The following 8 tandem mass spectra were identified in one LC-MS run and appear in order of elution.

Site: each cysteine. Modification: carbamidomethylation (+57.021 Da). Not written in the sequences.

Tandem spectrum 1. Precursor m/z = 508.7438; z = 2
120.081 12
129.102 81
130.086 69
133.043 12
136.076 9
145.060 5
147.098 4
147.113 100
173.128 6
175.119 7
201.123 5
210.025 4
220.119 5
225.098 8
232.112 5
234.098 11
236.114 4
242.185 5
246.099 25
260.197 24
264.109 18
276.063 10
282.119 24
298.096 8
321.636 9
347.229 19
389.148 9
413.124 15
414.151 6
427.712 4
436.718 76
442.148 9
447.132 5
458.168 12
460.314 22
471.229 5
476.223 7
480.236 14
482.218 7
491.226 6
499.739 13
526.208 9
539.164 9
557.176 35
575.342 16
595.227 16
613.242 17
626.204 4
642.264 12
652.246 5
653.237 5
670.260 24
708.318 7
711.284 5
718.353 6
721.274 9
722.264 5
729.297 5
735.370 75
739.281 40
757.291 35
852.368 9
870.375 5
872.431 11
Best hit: GSHCDLSLK
Estimated confidence: 0.99
PTMs: only the fixed ones
Elemental formula: C41H69N13O15S
Share of listed intensity explained: 80%
Assignments: 147.113: y1, 260.197: y2, 347.229: y3, 460.314: y4, 575.342: y5, 735.370: y6, 872.431: y7, 436.718: y7++, 480.236: y8++, 145.060: b2, 282.119: b3, 442.148: b4, 557.176: b5, 670.260: b6, 757.291: b7, 870.375: b8, 129.102: y1-H2O, 130.086: y1-NH3, 242.185: y2-H2O, 427.712: y7-H2O++, 471.229: y8-H2O++, 264.109: b3-H2O, 539.164: b5-H2O, 652.246: b6-H2O, 739.281: b7-H2O, 852.368: b8-H2O, 642.264: a6, 729.297: a7, 499.739: p-H2O++, 173.128: int. LS-CO, 201.123: int. LS, 225.098: int. SH, 276.063: int. CD, 298.096: int. HC, 389.148: int. CDL, 413.124: int. HCD, 526.208: int. HCDL, 133.043: imm. C(cam)

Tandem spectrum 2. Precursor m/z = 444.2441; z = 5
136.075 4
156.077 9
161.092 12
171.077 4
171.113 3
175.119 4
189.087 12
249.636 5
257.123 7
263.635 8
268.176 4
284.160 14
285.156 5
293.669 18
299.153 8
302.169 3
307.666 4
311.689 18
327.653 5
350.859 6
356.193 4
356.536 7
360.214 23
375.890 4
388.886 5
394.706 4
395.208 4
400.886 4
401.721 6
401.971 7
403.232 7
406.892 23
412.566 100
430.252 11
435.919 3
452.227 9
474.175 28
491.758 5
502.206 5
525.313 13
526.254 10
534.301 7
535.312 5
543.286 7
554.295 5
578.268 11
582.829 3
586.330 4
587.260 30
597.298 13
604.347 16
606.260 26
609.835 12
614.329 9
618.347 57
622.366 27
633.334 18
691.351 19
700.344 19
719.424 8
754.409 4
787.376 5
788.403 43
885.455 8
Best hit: KREEAPSLRPAPPPIS[-18.0106]GGGYR
Estimated confidence: 0.85
PTMs: dehydration on S16
Elemental formula: C98H157N31O28
Share of listed intensity explained: 49%
Assignments: 175.119: y1, 395.208: y3, 452.227: y4, 578.268: y6, 691.351: y7, 788.403: y8, 394.706: y8++, 885.455: y9, 491.758: y10++, 543.286: b4, 614.329: b5, 307.666: b5++, 356.193: b6++, 534.301: b9++, 356.536: b9+++, 582.829: b10++, 388.886: b10+++, 618.347: b11++, 412.566: b11+++, 268.176: b2-NH3, 263.635: b4-NH3++, 597.298: b5-NH3, 299.153: b5-NH3++, 609.835: b11-NH3++, 586.330: a5, 622.366: int. PSLRPA, 136.075: imm. Y

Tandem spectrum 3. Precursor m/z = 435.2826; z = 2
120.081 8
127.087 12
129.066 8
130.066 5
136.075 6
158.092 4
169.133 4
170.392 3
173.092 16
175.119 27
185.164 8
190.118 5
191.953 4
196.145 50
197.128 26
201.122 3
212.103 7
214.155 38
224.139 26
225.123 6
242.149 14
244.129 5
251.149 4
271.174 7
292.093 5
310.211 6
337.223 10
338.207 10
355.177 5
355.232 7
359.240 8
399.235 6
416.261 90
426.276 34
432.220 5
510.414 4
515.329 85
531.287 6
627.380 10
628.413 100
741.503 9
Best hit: QLLVGALR
Estimated confidence: 0.99
PTMs: none
Elemental formula: C39H72N12O10
Share of listed intensity explained: 70%
Assignments: 175.119: y1, 359.240: y3, 416.261: y4, 515.329: y5, 628.413: y6, 741.503: y7, 242.149: b2, 355.232: b3, 158.092: y1-NH3, 271.174: y2-NH3, 399.235: y4-NH3, 224.139: b2-H2O, 225.123: b2-NH3, 337.223: b3-H2O, 338.207: b3-NH3, 214.155: a2, 426.276: p-H2O++, 129.066: int. GA

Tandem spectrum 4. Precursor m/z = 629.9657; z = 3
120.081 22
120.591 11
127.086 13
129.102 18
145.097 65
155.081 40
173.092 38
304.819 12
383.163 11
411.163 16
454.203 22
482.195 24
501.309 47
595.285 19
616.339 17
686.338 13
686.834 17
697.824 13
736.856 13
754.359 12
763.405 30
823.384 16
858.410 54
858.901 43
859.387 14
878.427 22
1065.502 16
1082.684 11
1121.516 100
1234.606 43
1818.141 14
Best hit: ATAGDTHLGGEDFDNRLV
Estimated confidence: 0.99
PTMs: none
Elemental formula: C79H122N24O30
Share of listed intensity explained: 67%
Assignments: 501.309: y4, 616.339: y5, 763.405: y6, 878.427: y7, 1121.516: y10, 1234.606: y11, 686.338: y12++, 736.856: y13++, 858.410: y16++, 173.092: b2, 155.081: b2-H2O, 145.097: a2, 411.163: int. GDTH, 120.081: imm. F, 686.834: y12++ 13C

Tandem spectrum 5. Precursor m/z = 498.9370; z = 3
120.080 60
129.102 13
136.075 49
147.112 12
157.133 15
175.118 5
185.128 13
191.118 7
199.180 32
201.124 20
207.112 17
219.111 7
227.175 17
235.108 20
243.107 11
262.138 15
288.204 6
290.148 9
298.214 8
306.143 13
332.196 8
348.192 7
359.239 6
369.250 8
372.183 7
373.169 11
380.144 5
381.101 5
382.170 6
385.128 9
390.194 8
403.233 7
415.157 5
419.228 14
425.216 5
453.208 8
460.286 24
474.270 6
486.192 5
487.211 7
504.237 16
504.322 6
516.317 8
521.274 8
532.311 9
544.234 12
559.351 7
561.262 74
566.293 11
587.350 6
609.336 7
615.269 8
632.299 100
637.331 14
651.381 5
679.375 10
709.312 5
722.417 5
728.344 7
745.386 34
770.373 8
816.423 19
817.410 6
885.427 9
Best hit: LLAYAFALAGNQDK
Estimated confidence: 0.99
PTMs: none
Elemental formula: C69H107N17O20
Share of listed intensity explained: 77%
Assignments: 147.112: y1, 262.138: y2, 390.194: y3, 504.237: y4, 561.262: y5, 632.299: y6, 745.386: y7, 816.423: y8, 227.175: b2, 298.214: b3, 532.311: b5, 679.375: b6, 129.102: y1-H2O, 372.183: y3-H2O, 373.169: y3-NH3, 487.211: y4-NH3, 544.234: y5-NH3, 615.269: y6-NH3, 728.344: y7-NH3, 199.180: a2, 651.381: a6, 157.133: int. LA-CO, 185.128: int. LA, 191.118: int. AF-CO, 207.112: int. AY-CO, 219.111: int. AF, 235.108: int. AY, 243.107: int. NQ, 290.148: int. AFA, 306.143: int. AYA, 332.196: int. FAL, 348.192: int. LAY, 403.233: int. AFAL, 415.157: int. GNQD, 419.228: int. LAYA, 453.208: int. AYAF, 120.080: imm. F, 136.075: imm. Y

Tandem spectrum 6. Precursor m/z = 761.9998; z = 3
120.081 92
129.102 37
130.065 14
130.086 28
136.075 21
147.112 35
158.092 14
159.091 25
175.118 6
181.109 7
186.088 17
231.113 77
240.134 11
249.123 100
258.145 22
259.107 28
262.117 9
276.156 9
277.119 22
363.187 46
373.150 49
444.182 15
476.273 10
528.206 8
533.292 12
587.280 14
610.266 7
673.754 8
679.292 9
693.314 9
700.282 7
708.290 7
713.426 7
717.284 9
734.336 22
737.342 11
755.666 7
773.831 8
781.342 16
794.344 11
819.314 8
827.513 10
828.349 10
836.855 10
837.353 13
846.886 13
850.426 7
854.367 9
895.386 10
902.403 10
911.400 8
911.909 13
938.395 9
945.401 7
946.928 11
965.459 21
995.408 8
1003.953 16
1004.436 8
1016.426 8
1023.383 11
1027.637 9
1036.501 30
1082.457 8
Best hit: EFNAETFTFHADICTLSEK with an aluminium ion in place of three protons (+23.958 Da); the site is not settled
Estimated confidence: 0.90
Assignments: 147.112: y1, 276.156: y2, 363.187: y3, 476.273: y4, 737.342: y6, 850.426: y7, 965.459: y8, 1036.501: y9, 587.280: y10++, 911.909: y15++, 1004.436: y17++, 277.119: b2, 129.102: y1-H2O, 130.086: y1-NH3, 258.145: y2-H2O, 938.395: y16-H2O++, 259.107: b2-H2O, 373.150: b3-H2O, 444.182: b4-H2O, 249.123: a2, 158.092: int. NA-CO, 186.088: int. NA, 262.117: int. FN, 120.081: imm. F

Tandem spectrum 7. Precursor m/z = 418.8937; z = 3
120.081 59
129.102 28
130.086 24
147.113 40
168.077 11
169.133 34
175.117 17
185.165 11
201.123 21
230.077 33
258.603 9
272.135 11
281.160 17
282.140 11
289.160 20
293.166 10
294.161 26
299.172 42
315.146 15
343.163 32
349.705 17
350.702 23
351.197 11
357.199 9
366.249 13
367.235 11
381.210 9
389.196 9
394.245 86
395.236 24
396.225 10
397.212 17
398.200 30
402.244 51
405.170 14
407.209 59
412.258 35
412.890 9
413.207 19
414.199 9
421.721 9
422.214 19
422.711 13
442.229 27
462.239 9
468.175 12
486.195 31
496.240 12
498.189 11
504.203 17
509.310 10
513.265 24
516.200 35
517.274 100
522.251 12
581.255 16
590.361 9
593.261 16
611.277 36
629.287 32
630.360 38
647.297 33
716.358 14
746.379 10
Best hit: QGLLPVLESFK with an aluminium ion in place of three protons (+23.958 Da); the site is not settled
Estimated confidence: 0.90
Assignments: 147.113: y1, 381.210: y3, 647.297: y5, 746.379: y6, 422.214: y7++, 357.199: y9+++, 299.172: b3, 412.258: b4, 509.310: b5, 129.102: y1-H2O, 130.086: y1-NH3, 516.200: y4-H2O, 258.603: y4-H2O++, 629.287: y5-H2O, 315.146: y5-H2O++, 413.207: y7-H2O++, 168.077: b2-H2O, 281.160: b3-H2O, 282.140: b3-NH3, 394.245: b4-H2O, 395.236: b4-NH3, 590.361: b6-H2O, 412.890: p-H2O+++, 120.081: imm. F

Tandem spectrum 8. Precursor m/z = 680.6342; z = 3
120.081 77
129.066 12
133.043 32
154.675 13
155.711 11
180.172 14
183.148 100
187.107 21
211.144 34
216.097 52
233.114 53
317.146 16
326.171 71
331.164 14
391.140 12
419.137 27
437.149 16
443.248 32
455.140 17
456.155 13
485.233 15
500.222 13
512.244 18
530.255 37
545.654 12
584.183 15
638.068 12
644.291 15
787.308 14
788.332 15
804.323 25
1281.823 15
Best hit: TNTNVNCPIECFM[+15.9949]PLDV
Estimated confidence: 0.85
Next best: TNTNVNCP[+15.9949]IECFMPLDV [0.05]
The site of the modification is ambiguous.
PTMs: oxidation on M13
Elemental formula: C85H134N22O30S3
Share of listed intensity explained: 77%
Assignments (top candidate): 233.114: y2, 443.248: y4, 216.097: b2, 317.146: b3, 530.255: b5, 644.291: b6, 804.323: b7, 512.244: b5-H2O, 787.308: b7-NH3, 183.148: int. PI-CO, 211.144: int. PI, 326.171: int. PLD, 419.137: int. ECF-H2O, 437.149: int. ECF, 455.140: int. CFM[+15.9949], 584.183: int. ECFM[+15.9949], 120.081: imm. F, 133.043: imm. C(cam)

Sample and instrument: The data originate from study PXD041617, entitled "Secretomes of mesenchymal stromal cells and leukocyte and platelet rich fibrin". The sample derives from Homo sapiens. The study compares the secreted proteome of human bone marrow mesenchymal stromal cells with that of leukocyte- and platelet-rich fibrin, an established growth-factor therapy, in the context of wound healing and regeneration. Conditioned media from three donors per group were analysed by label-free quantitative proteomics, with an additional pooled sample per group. The sample: material: L-PRF conditioned medium; extract: conditioned medium, 3 kDa ultrafiltration. Cleaved with trypsin. The measurements used LTQ Orbitrap Elite as the mass spectrometer and HCD for fragmentation.